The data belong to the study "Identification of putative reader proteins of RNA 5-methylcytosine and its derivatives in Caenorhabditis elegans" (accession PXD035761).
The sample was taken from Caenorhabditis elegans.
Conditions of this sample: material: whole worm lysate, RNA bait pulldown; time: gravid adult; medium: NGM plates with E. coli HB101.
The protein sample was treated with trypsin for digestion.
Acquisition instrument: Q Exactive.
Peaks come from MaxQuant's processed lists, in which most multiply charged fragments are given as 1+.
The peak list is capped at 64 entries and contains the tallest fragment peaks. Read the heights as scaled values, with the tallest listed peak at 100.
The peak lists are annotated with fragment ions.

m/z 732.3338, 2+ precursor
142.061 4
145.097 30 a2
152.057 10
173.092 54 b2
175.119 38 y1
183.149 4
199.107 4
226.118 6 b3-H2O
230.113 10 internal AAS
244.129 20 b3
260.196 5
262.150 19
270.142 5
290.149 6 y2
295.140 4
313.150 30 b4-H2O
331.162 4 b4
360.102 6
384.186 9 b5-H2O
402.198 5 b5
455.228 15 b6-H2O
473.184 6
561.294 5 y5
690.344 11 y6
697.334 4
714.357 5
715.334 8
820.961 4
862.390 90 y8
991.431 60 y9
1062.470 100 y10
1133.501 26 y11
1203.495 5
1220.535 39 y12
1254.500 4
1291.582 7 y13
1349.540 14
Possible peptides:
#1 TAASAAEGDEASIDR 99%
Modified residues: none | Mass error: -0.4 ppm | Share of listed intensity explained: 83% | Backbone bonds with an ion: 10 of 14 | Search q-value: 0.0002 | Protein: DeHydrogenases, Short chain (C30G12.2, Q09486) | Measured neutral mass: 1462.653 Da